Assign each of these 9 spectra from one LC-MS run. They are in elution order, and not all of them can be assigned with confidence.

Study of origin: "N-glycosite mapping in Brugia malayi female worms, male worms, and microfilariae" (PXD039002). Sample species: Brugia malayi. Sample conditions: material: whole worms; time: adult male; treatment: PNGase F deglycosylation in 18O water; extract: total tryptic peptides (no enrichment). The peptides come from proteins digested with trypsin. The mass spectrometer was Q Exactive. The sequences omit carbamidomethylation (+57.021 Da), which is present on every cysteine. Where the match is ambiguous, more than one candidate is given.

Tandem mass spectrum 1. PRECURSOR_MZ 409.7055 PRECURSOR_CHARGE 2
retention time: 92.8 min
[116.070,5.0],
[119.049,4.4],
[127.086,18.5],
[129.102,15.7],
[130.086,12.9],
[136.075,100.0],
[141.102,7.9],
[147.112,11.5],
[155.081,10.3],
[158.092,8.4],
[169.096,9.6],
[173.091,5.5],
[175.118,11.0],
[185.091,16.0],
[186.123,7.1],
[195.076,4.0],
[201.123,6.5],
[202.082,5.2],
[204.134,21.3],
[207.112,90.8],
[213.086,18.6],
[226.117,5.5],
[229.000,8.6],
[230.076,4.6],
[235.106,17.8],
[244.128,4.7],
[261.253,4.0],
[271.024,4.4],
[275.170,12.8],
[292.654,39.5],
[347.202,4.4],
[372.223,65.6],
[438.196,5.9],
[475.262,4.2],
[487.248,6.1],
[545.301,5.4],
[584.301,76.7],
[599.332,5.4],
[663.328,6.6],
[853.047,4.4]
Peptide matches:
1. AYPDPAGK (99%)
Bond coverage: 6 of 7
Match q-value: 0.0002
Source protein: Bm7438 (Bm7438, A0A0K0JSF1)
Peak identities:
m/z 129.102: y1-H2O
m/z 130.086: y1-NH3
m/z 136.075: imm Y
m/z 141.102: internal-PA-CO
m/z 147.112: y1
m/z 169.096: internal-PA
m/z 185.091: internal-PD-CO
m/z 186.123: y2-H2O
m/z 204.134: y2
m/z 207.112: a2
m/z 213.086: internal-PD
m/z 226.117: internal-PAG
m/z 235.106: b2
m/z 244.128: y5^2+
m/z 275.170: y3
m/z 292.654: y6^2+
m/z 372.223: y4
m/z 438.196: internal-PDPAG
m/z 487.248: y5
m/z 584.301: y6

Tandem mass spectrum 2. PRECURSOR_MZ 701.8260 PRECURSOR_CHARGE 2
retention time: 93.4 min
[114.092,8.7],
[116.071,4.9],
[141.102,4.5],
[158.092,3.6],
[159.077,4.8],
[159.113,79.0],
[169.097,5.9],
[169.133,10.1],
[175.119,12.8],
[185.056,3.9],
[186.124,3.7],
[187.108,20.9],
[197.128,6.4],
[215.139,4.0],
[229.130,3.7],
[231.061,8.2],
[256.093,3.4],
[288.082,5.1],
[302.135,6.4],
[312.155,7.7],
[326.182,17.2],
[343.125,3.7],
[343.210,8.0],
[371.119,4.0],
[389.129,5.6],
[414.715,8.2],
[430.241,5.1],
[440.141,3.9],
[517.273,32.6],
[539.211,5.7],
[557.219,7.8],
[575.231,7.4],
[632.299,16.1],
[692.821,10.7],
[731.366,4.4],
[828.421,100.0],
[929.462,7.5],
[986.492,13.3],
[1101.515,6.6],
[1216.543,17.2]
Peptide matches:
1. SVDDGTPVDSSPAR (99%)
Bond coverage: 11 of 13
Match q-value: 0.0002
Peak identities:
m/z 158.092: y1-NH3
m/z 159.077: internal-GT
m/z 159.113: a2
m/z 169.097: b2-H2O
m/z 169.133: internal-PV-CO
m/z 175.119: y1
m/z 187.108: b2
m/z 197.128: internal-PV
m/z 229.130: y2-NH3
m/z 231.061: internal-DD
m/z 288.082: internal-DDG
m/z 302.135: b3
m/z 312.155: internal-PVD
m/z 326.182: y3-NH3
m/z 343.210: y3
m/z 389.129: internal-DDGT
m/z 414.715: y8^2+
m/z 430.241: y4
m/z 517.273: y5
m/z 557.219: b6-H2O
m/z 575.231: b6
m/z 632.299: y6
m/z 692.821: precursor-H2O^2+
m/z 731.366: y7
m/z 828.421: y8
m/z 929.462: y9
m/z 986.492: y10
m/z 1101.515: y11
m/z 1216.543: y12

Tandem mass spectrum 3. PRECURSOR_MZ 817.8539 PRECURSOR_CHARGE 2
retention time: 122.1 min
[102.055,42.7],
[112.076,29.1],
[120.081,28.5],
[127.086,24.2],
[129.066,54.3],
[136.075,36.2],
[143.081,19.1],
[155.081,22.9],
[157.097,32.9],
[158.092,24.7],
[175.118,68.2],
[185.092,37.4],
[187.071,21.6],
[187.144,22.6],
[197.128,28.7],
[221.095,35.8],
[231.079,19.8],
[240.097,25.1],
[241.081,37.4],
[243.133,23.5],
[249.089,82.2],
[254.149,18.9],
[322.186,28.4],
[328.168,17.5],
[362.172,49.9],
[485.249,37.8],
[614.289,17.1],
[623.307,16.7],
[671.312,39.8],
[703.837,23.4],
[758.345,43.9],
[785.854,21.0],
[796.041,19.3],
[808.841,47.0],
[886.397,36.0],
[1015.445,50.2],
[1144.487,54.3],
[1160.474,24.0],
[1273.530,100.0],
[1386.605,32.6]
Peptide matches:
1. M(+15.99)TIEEEQSGEYFR (99%)
Bond coverage: 11 of 12
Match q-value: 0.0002
Peak identities:
m/z 102.055: imm E
m/z 120.081: imm F
m/z 136.075: imm Y
m/z 158.092: y1-NH3
m/z 175.118: y1
m/z 185.092: b2-CH4SO
m/z 187.071: internal-GE
m/z 221.095: a2
m/z 231.079: b2-H2O
m/z 243.133: internal-IE
m/z 249.089: b2
m/z 322.186: y2
m/z 362.172: b3
m/z 485.249: y3
m/z 614.289: y4
m/z 671.312: y5
m/z 758.345: y6
m/z 785.854: precursor-CH4SO^2+
m/z 808.841: precursor-H2O^2+
m/z 886.397: y7
m/z 1015.445: y8
m/z 1144.487: y9
m/z 1273.530: y10
m/z 1386.605: y11

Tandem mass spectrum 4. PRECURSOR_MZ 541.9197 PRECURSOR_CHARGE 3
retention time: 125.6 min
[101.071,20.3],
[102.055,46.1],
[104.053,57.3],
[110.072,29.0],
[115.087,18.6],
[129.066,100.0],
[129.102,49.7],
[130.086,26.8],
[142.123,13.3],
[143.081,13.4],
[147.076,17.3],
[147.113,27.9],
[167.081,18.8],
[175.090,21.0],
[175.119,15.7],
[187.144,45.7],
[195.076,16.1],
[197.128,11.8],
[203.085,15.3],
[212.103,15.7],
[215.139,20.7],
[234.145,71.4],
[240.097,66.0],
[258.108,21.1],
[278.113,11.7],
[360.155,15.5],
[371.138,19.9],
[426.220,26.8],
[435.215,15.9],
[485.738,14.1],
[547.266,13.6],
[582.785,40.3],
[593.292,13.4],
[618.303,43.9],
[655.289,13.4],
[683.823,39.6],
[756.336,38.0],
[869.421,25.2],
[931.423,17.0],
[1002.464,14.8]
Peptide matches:
1. EQMAAEQSRPFDSK (99%)
Bond coverage: 8 of 13
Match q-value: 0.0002
Peak identities:
m/z 101.071: imm Q
m/z 102.055: a1
m/z 104.053: imm M
m/z 115.087: internal-AA-CO
m/z 129.102: y1-H2O
m/z 130.086: y1-NH3
m/z 143.081: internal-AA
m/z 147.113: y1
m/z 175.090: y3^2+
m/z 203.085: internal-MA
m/z 234.145: y2
m/z 240.097: b2-H2O
m/z 258.108: b2
m/z 360.155: internal-PFD
m/z 371.138: b3-H2O
m/z 547.266: y9^2+
m/z 582.785: y10^2+
m/z 593.292: y5
m/z 618.303: y11^2+
m/z 683.823: y12^2+
Probable co-eluting peptide: ITITNDHNR, 2+, precursor 542.28. Ions: y1 175.119, b2 215.139, y3 426.220, y5 655.289, y6 756.336, y7 869.421

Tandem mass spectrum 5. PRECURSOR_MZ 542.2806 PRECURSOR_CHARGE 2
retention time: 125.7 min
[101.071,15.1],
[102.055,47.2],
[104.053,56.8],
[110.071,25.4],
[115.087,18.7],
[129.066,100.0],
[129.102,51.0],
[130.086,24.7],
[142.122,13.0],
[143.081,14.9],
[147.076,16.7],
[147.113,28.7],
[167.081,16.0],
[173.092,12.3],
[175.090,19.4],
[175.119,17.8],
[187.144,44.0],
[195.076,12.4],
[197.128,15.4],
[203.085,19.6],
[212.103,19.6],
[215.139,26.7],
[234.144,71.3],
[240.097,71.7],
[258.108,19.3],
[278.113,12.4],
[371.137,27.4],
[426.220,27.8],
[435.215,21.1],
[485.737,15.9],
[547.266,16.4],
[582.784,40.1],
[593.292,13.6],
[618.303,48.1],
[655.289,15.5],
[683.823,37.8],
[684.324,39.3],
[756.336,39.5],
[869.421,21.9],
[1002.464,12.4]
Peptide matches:
1. ITITNDHNR (99%)
Bond coverage: 6 of 8
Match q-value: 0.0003
Source protein: Endoplasmic reticulum chaperone BIP (Bm13661, A0A0H5S5G0)
Peak identities:
m/z 110.071: imm H
m/z 175.119: y1
m/z 187.144: a2
m/z 197.128: b2-H2O
m/z 215.139: b2
m/z 426.220: y3
m/z 435.215: y7^2+
m/z 485.737: y8^2+
m/z 655.289: y5
m/z 756.336: y6
m/z 869.421: y7

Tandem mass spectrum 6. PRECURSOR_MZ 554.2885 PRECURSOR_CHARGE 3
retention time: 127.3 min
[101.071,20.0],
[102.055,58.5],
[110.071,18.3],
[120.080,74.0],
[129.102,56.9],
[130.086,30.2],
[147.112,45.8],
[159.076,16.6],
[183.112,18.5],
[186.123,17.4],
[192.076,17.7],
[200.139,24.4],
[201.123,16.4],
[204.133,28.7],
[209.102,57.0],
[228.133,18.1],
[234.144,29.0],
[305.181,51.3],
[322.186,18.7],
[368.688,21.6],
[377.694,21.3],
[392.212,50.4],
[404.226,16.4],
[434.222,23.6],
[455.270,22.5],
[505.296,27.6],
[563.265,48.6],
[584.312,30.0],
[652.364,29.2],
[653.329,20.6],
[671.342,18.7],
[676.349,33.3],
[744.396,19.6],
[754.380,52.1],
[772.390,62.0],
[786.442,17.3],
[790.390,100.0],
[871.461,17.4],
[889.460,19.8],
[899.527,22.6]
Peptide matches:
1. IRGQESTVNLEETGK (99%)
Bond coverage: 11 of 14
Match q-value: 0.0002
Source protein: ATP synthase subunit alpha (Bm13837, A0A0K0IZ73)
Peak identities:
m/z 101.071: imm Q
m/z 102.055: imm E
m/z 129.102: y1-H2O
m/z 130.086: y1-NH3
m/z 147.112: y1
m/z 159.076: internal-TG
m/z 183.112: internal-TV-H2O
m/z 186.123: y2-H2O
m/z 200.139: internal-NL-CO
m/z 201.123: internal-TV
m/z 204.133: y2
m/z 209.102: y4-NH3^2+
m/z 228.133: internal-NL
m/z 305.181: y3
m/z 377.694: b7-H2O^2+
m/z 434.222: y4
m/z 455.270: b4
m/z 563.265: y5
m/z 584.312: b5
m/z 653.329: b6-H2O
m/z 671.342: b6
m/z 676.349: y6
m/z 744.396: a7
m/z 754.380: b7-H2O
m/z 772.390: b7
m/z 790.390: y7
m/z 871.461: b8
m/z 889.460: y8

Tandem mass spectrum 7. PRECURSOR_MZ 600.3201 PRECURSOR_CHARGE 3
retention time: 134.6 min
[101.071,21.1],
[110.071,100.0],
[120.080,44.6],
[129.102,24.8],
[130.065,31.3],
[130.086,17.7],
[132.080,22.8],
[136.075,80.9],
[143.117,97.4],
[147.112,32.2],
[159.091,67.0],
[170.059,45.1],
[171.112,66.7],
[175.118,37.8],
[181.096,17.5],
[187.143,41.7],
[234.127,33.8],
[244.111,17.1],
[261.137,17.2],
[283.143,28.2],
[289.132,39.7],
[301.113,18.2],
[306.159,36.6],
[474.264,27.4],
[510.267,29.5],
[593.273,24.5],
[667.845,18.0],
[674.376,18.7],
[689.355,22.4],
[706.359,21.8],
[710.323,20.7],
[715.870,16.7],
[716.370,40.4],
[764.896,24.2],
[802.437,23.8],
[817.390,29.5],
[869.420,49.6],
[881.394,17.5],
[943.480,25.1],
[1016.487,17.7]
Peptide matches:
1. VATPPPGVHPGDGTELVR (90%)
Bond coverage: 5 of 17
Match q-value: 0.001
Peak identities:
m/z 110.071: imm H
m/z 143.117: a2
m/z 171.112: b2
m/z 175.118: y1
m/z 674.376: y6
m/z 715.870: y14^2+
m/z 943.480: y9

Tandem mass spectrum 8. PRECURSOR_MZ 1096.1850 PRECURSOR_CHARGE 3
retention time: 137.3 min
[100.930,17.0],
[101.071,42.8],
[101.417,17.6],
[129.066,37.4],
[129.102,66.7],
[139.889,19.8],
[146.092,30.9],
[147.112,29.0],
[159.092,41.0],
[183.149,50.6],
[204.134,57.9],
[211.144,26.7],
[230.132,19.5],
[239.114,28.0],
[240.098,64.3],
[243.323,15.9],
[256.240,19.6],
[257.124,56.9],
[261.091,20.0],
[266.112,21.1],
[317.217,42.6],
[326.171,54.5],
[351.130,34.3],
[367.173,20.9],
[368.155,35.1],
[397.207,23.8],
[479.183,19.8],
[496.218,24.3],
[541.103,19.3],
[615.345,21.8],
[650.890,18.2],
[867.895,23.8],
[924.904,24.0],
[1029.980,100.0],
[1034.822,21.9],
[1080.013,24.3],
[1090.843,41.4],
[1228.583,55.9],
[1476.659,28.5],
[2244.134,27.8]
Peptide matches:
1. VSSSQQQQQQVPIDAWDDEADEKEEVIGK (60%)
2. something else (40%)
Peak identities:
m/z 101.071: imm Q
m/z 129.102: y1-H2O
m/z 147.112: y1
m/z 159.092: imm W
m/z 204.134: y2
m/z 317.217: y3
m/z 326.171: internal-PID
m/z 397.207: internal-PIDA
m/z 924.904: y16^2+
m/z 1029.980: y18^2+
m/z 1228.583: b11
m/z 1476.659: y13

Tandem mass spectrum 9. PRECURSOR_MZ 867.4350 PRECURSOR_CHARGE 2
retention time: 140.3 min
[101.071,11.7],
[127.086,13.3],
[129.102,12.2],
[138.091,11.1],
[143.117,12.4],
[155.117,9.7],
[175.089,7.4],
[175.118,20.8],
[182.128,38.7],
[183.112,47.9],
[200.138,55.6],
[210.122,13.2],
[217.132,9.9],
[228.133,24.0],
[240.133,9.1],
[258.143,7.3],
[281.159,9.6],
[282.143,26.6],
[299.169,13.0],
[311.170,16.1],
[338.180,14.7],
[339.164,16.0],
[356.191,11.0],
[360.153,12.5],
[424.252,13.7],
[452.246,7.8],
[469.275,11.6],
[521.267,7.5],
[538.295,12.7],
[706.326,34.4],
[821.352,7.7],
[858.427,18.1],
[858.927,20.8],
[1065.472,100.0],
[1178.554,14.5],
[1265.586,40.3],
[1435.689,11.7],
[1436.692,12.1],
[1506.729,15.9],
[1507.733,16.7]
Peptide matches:
1. QVAGISLPFDSCNVAR (99%)
Bond coverage: 9 of 15
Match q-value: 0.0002
Peak identities:
m/z 101.071: a1
m/z 175.118: y1
m/z 200.138: a2
m/z 210.122: b2-H2O
m/z 228.133: b2
m/z 240.133: internal-GIS-H2O
m/z 258.143: internal-GIS
m/z 281.159: b3-H2O
m/z 282.143: b3-NH3
m/z 299.169: b3
m/z 338.180: b4-H2O
m/z 339.164: b4-NH3
m/z 356.191: b4
m/z 360.153: internal-PFD
m/z 452.246: b5-NH3
m/z 469.275: b5
m/z 538.295: b6-H2O
m/z 706.326: y6
m/z 821.352: y7
m/z 858.427: precursor-H2O^2+
m/z 858.927: precursor-H2O^2+ iso1
m/z 1065.472: y9
m/z 1178.554: y10
m/z 1265.586: y11
m/z 1435.689: y13
m/z 1436.692: y13 iso1
m/z 1506.729: y14
m/z 1507.733: y14 iso1